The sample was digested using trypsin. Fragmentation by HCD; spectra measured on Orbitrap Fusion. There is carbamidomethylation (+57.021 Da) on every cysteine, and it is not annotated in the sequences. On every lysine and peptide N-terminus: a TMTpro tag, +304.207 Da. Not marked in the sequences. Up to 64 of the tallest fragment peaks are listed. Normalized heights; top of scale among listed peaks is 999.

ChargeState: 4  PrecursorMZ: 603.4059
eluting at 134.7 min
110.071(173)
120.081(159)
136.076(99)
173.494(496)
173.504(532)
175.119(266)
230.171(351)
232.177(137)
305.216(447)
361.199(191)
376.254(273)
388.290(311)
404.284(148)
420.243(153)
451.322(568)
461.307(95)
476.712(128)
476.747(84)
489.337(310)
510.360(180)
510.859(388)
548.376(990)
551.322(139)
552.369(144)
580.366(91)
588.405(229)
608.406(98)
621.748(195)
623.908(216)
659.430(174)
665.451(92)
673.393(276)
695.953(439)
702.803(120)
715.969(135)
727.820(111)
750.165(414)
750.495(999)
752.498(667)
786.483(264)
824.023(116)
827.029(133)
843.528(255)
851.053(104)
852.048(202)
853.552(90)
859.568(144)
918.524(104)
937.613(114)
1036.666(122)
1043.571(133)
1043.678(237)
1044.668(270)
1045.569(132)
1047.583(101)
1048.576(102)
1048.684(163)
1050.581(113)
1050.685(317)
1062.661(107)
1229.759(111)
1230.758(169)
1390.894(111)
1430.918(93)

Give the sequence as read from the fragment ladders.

At charge 4+, a precursor m/z of 603.4059 gives a neutral mass of 2409.594 Da.

For the y series, read from the C-terminus and start from water plus a proton (19.018):
y1 451.322: +432.304 = K(+304.21)
y2 548.376: +97.054 = P
y(n) 1390.894: +842.518 = a gap (residues unknown)
The last y ion falls 1019.71 short of MH+, which corresponds to a gap (residues unknown)

Series: b; read from: N-terminus; start: a proton (1.007):
b1 376.254: +375.247 = A with the terminal +304.21
b2 489.337: +113.083 = L/I
b3 588.405: +99.068 = V
b(n) 1430.918: +842.513 = a gap (residues unknown)
Beyond the last b ion, up to the whole peptide (MH+, less water): 961.67 = a gap (residues unknown)

Between the cleavages of b 588.405 and y 1390.894, by the precursor mass: 432.31 = K(+304.21)
Between the cleavages of b 1430.918 and y 1390.894, by the precursor mass: 410.20 = a gap (residues unknown)
Between the cleavages of b 1430.918 and y 548.376, by the precursor mass: 432.32 = K(+304.21)

The steps fix ALVK[gap 410.20]KPK, where a mass stands for residues that they leave open. Any L could be I.

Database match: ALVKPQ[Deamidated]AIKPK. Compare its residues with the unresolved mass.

PQ[Deamidated]AI weighs 410.217, for the gap of 410.20.
Its calculated mass is 2409.583 Da, and the precursor gives 2409.594.

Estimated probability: 0.98
Peak identities:
y2	548.376
y1	451.322
cleaved tag	305.216
y7++	695.953
b4++	510.859
b2	489.337
b1	376.254
int PQ[Deamidated]AIK	843.528
b3	588.405
b6++	623.908
b9+++	621.748
b7++	659.430
b8++	715.969
y7	1390.894
y8+++	608.406
b8	1430.918